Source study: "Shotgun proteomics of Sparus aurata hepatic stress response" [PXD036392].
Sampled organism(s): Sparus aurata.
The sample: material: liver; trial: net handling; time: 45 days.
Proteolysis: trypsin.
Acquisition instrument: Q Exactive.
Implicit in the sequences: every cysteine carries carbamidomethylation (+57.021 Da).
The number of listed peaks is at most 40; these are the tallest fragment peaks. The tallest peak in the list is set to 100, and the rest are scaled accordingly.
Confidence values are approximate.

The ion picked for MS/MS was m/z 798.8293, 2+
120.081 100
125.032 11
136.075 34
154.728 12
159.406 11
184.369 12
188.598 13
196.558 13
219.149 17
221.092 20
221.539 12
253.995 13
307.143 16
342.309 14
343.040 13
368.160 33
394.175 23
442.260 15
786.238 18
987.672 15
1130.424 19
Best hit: YGFVDFESEESCK
ID confidence: strong
Close rivals: none
Modifications: only the fixed ones | Chemical formula: C70H97N15O26S | Monoisotopic mass: 1595.6450 Da | Share of listed intensity explained: 57% | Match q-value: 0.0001 | Source protein: Nucleolin-like (LOC115573135, A0A671XDQ5) | Position in protein: 521-533 | Protein's organism: Sparus aurata
Explained peaks:
F immonium 120.081
Y immonium 136.075
b2+ 221.092
y2+ 307.143
b3+ 368.160
y3+ 394.175
y9+ 1130.424